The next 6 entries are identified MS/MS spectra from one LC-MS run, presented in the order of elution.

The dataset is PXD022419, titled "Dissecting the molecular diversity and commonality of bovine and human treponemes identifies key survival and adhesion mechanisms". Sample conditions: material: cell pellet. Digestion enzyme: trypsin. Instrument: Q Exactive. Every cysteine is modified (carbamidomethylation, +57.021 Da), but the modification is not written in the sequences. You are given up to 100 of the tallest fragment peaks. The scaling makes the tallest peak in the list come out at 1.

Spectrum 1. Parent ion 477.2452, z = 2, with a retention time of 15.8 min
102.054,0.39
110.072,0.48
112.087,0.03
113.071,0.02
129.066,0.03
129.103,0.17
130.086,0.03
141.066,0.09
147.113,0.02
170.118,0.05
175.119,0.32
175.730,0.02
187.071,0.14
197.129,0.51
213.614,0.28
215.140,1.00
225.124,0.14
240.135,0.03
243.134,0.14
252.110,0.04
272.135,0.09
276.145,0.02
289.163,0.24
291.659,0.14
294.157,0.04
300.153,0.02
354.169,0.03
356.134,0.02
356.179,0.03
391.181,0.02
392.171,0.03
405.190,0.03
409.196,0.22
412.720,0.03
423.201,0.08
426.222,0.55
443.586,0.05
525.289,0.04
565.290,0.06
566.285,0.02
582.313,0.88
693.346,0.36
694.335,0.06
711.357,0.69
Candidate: ELEGVHNR
Match confidence: 99%
Chemical formula: C39H64N14O14 | Calculated mass: 952.4726 Da | Share of listed intensity explained: 81% | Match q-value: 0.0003 | Precursor neutral mass: 952.476 Da
Peak annotations: 102.054 = a1 | 110.072 = Imm-H | 112.087 = Imm-R-NH3 | 175.119 = y1 | 187.071 = internal-EG | 215.140 = a2 | 225.124 = b2-H2O | 243.134 = b2 | 252.110 = internal-HN | 272.135 = y2-NH3 | 289.163 = y2 | 291.659 = y5++ | 294.157 = internal-GVH | 354.169 = b3-H2O | 356.179 = y6++ | 409.196 = y3-NH3 | 412.720 = y7++ | 423.201 = internal-EGVH | 426.222 = y3 | 525.289 = y4 | 565.290 = y5-NH3 | 582.313 = y5 | 693.346 = y6-H2O | 694.335 = y6-NH3 | 711.357 = y6

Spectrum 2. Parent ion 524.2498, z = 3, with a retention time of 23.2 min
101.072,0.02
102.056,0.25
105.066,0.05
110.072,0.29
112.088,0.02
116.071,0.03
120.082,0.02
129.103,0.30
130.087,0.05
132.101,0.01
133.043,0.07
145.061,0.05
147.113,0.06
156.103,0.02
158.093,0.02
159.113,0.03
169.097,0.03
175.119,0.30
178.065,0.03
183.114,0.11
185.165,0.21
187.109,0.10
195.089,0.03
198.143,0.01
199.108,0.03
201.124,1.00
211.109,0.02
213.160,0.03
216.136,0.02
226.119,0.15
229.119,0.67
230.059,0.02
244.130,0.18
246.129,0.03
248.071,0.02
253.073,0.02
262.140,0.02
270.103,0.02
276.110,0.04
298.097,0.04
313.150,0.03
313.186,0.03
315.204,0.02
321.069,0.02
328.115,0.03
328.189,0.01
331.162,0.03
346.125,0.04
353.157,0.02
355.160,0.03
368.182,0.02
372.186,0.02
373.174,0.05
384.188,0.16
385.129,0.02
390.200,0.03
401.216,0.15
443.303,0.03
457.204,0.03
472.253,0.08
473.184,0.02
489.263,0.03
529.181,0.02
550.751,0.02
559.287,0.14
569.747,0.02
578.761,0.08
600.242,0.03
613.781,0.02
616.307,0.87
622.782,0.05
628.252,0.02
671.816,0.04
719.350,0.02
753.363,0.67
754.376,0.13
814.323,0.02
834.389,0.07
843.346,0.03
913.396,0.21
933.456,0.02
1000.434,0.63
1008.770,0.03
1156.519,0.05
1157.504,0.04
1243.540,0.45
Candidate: VEVSGVSCHGSAPER
Match confidence: 99%
Chemical formula: C63H103N21O24S | Calculated mass: 1569.7206 Da | Share of listed intensity explained: 78% | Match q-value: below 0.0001 | Source protein: Putative peptidase (ygeY, A0A0B7GUD4) | Position in protein: 192-206 | Precursor neutral mass: 1569.728 Da
Peak annotations: 102.056 = Imm-E | 110.072 = Imm-H | 112.088 = Imm-R-NH3 | 133.043 = Imm-C(cam) | 145.061 = internal-SG | 158.093 = y1-NH3 | 159.113 = internal-VS-CO | 169.097 = internal-AP | 175.119 = y1 | 187.109 = internal-VS | 195.089 = internal-HG | 201.124 = a2 | 211.109 = b2-H2O | 226.119 = internal-VSG-H2O | 229.119 = b2 | 230.059 = internal-SC-H2O | 244.130 = internal-VSG | 248.071 = internal-SC | 270.103 = internal-CH-CO | 298.097 = internal-CH | 313.150 = internal-GSAP | 328.189 = b3 | 331.162 = internal-SGVS | 353.157 = internal-HGSA | 368.182 = y7-H2O++ | 373.174 = internal-EVSG | 384.188 = y3-NH3 | 385.129 = internal-SCH | 401.216 = y3 | 457.204 = y8++ | 472.253 = y4 | 559.287 = y5 | 569.747 = y11-H2O++ | 578.761 = y11++ | 616.307 = y6 | 671.816 = y13++ | 753.363 = y7 | 913.396 = y8 | 1000.434 = y9 | 1156.519 = y11 | 1243.540 = y12

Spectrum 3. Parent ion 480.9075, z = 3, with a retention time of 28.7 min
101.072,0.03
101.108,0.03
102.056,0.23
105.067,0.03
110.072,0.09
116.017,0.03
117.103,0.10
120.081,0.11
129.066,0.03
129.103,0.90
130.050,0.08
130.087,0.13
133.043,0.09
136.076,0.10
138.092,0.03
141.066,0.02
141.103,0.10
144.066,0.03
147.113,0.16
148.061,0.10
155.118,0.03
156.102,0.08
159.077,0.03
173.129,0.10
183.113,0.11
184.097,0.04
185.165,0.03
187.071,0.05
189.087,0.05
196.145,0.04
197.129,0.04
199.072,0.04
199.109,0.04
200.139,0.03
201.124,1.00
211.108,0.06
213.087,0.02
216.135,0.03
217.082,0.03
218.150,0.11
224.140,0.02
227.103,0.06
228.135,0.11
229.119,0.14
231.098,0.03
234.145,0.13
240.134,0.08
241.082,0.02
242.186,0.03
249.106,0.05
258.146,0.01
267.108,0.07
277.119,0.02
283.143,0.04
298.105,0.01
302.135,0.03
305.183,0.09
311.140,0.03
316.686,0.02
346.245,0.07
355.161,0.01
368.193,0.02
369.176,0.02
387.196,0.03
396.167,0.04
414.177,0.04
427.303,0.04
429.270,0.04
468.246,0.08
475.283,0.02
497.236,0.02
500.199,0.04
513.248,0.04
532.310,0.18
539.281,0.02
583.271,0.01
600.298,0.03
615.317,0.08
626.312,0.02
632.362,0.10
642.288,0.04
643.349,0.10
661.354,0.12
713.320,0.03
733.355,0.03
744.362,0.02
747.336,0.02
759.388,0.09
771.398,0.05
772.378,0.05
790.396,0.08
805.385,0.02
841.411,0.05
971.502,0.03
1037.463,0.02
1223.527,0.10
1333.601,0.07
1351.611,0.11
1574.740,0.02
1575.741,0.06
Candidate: IEKDNPEFYASK
Match confidence: 90%
Chemical formula: C65H97N15O22 | Calculated mass: 1439.6933 Da | Share of listed intensity explained: 29% | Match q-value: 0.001 | Source protein: ABC transporter, solute-binding protein (FUT82_04000, A0A0B7GWG8) | Position in protein: 281-292 | Precursor neutral mass: 1439.701 Da
Peak annotations: 101.108 = Imm-K | 102.056 = Imm-E | 120.081 = Imm-F | 129.103 = y1-H2O | 130.087 = y1-NH3 | 136.076 = Imm-Y | 147.113 = y1 | 216.135 = y2-H2O | 234.145 = y2 | 305.183 = y3 | 468.246 = y4 | 583.271 = b5-NH3 | 600.298 = b5 | 615.317 = y5 | 744.362 = y6 | 841.411 = y7
Likely co-fragmented peptide: DLVQLKGESCEEGEKAK/4 at m/z 480.74, with 218.150 = y2 | 229.119 = b2 | 346.245 = y3 | 532.310 = y5 | 661.354 = y6 | 790.396 = y7 | 1037.463 = y9 | 1223.527 = y11 | 1351.611 = y12

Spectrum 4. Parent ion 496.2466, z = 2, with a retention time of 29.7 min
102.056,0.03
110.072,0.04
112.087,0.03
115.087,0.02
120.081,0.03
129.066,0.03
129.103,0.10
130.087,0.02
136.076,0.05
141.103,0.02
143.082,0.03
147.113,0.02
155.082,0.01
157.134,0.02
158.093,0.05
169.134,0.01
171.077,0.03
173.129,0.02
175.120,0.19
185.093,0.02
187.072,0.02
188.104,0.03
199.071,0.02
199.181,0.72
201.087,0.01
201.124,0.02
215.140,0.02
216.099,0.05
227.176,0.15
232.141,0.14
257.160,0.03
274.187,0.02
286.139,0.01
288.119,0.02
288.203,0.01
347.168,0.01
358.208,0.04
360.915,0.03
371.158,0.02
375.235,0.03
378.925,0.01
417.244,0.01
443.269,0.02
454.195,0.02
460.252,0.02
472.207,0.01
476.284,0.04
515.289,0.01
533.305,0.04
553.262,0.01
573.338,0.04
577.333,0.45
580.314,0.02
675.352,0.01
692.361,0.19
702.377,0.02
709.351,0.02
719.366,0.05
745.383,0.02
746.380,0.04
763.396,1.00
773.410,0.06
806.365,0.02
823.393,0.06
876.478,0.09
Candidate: APNEYELR
Match confidence: 90%
Chemical formula: C43H66N12O15 | Calculated mass: 990.4771 Da | Share of listed intensity explained: 11% | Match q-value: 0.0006 | Source protein: UDP-N-acetylglucosamine 1-carboxyvinyltransferase (murA, A0A0B7GSU2) | Position in protein: 68-75 | Precursor neutral mass: 990.479 Da
Peak annotations: 102.056 = Imm-E | 112.087 = Imm-R-NH3 | 136.076 = Imm-Y | 141.103 = a2 | 158.093 = y1-NH3 | 175.120 = y1 | 288.203 = y2 | 417.244 = y3 | 580.314 = y4 | 709.351 = y5 | 806.365 = y6-NH3 | 823.393 = y6
Likely co-fragmented peptide: LIADTTTVR/2 at m/z 495.29, with 227.176 = b2 | 274.187 = y2 | 375.235 = y3 | 476.284 = y4 | 577.333 = y5 | 692.361 = y6 | 763.396 = y7 | 876.478 = y8

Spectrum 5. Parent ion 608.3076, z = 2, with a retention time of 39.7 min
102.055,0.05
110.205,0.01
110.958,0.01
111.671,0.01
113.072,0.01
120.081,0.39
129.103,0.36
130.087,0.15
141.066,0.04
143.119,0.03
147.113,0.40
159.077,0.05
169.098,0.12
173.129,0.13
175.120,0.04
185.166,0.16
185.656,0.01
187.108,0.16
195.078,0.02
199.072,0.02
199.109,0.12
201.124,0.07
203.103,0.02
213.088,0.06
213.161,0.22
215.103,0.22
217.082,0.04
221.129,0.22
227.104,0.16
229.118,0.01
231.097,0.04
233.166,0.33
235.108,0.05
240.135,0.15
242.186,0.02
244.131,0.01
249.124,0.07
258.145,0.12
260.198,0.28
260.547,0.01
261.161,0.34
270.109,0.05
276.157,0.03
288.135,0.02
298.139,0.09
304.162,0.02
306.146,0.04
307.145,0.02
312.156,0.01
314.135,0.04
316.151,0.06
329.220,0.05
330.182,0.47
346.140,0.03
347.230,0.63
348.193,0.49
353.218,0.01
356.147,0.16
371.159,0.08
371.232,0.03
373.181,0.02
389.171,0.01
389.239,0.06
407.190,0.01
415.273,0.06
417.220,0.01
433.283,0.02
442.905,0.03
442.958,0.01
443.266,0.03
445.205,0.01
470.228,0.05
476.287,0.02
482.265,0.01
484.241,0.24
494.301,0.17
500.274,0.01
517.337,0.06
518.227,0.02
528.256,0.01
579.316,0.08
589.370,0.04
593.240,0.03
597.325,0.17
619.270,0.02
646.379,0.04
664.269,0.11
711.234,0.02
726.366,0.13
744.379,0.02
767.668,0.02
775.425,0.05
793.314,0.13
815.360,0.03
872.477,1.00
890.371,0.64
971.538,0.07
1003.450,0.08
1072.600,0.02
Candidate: LVLPEACEER
Match confidence: 90%
Chemical formula: C51H86N14O18S | Calculated mass: 1214.5965 Da | Share of listed intensity explained: 14% | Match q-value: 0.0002 | Source protein: Phosphate acetyltransferase (pta, A0A0B7GS72) | Position in protein: 18-27 | Precursor neutral mass: 1214.601 Da
Peak annotations: 102.055 = Imm-E | 175.120 = y1 | 185.166 = a2 | 213.161 = b2 | 304.162 = y2 | 593.240 = y4 | 664.269 = y5 | 793.314 = y6 | 890.371 = y7 | 1003.450 = y8
Likely co-fragmented peptide: VDTFGTETVPEEKIEK/3 at m/z 607.98, with 147.113 = y1 | 215.103 = b2 | 276.157 = y2 | 316.151 = b3 | 389.239 = y3 | 517.337 = y4 | 646.379 = y5 | 775.425 = y6 | 872.477 = y7 | 971.538 = y8

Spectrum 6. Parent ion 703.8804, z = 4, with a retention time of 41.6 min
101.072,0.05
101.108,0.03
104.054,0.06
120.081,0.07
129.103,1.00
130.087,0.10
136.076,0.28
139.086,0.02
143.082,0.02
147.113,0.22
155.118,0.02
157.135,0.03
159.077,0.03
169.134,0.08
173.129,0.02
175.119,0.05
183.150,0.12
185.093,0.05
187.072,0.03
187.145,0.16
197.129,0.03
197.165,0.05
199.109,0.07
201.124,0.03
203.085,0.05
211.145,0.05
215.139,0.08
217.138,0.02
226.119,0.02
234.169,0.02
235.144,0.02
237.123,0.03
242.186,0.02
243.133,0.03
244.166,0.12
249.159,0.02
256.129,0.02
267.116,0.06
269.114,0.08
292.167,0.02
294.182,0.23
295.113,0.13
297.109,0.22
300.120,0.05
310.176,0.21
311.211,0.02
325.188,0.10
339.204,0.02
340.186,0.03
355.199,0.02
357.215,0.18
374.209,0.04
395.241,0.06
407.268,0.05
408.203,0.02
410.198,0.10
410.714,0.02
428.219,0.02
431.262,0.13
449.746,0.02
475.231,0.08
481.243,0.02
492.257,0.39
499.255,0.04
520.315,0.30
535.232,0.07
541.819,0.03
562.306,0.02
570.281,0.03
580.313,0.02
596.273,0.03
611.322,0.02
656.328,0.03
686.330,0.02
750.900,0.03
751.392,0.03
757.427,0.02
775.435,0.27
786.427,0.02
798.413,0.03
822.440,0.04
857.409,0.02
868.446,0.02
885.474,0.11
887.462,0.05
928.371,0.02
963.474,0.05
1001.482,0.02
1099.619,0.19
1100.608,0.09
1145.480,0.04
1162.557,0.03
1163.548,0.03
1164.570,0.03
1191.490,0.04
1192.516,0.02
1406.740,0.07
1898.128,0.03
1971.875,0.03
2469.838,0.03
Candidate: KIDPSDKAALMAAGESKPVQPSAPIYK
Match confidence: 90%
Chemical formula: C125H206N32O39S | Calculated mass: 2811.4841 Da | Share of listed intensity explained: 48% | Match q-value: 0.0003 | Source protein: Probable endolytic peptidoglycan transglycosylase RlpA (rlpA, A0A0B7H2L3) | Position in protein: 118-144 | Precursor neutral mass: 2811.492 Da
Peak annotations: 101.072 = Imm-Q | 101.108 = a1 | 104.054 = Imm-M | 129.103 = y1-H2O | 130.087 = y1-NH3 | 136.076 = Imm-Y | 147.113 = y1 | 242.186 = b2 | 256.129 = internal-PSA | 292.167 = y2-H2O | 300.120 = internal-DPS | 310.176 = y2 | 325.188 = internal-PVQ | 339.204 = b3-H2O | 340.186 = b3-NH3 | 357.215 = b3 | 374.209 = internal-PIY | 499.255 = internal-PSDKA | 520.315 = y4 | 580.313 = internal-PVQPSA | 656.328 = b6 | 750.900 = y14++ | 757.427 = y7-H2O | 775.435 = y7 | 786.427 = y15++ | 885.474 = y8-H2O | 887.462 = y17++ | 1099.619 = y10